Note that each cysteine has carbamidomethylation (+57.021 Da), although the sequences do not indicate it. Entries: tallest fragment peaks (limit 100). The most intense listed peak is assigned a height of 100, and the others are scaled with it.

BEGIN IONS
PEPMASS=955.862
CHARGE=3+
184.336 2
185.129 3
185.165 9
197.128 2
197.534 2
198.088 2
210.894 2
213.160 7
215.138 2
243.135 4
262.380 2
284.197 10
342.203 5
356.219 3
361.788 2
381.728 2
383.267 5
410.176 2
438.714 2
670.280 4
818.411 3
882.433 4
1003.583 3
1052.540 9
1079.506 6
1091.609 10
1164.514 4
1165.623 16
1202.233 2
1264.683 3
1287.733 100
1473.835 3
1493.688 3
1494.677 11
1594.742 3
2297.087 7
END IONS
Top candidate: LAVVPQGGNTDLVGASVPVFDEIVLSLR
Confidence: 90%
Other possibilities: none
Modified residues: none
Calculated monoisotopic mass: 2864.5648 Da
Share of listed intensity explained: 73%
Backbone bonds with an ion: 9 of 27
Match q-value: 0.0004
Observed mass: 2864.564 Da
Residues whose order the peaks leave open: L1-A2, P5-D11, G14-A15, S16-V17, P18-V19, F20-R28
Peak assignments: y9 (1091.609); y11 (1287.733); y13 (1473.835); b2 (185.129); b3 (284.197); b4 (383.267); b11 (1052.540); b12 (1165.623); b13 (1264.683); LV-CO internal (185.165); VP internal (197.128); LV internal (213.160); EI-CO internal (215.138); EI internal (243.135); EIV internal (342.203)

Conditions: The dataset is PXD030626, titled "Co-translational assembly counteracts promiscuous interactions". Taxon: Saccharomyces cerevisiae. Proteins were subjected to digestion with trypsin. The measurements were made on Orbitrap Fusion Lumos. The software merged each recognised isotope cluster into one peak at charge 1.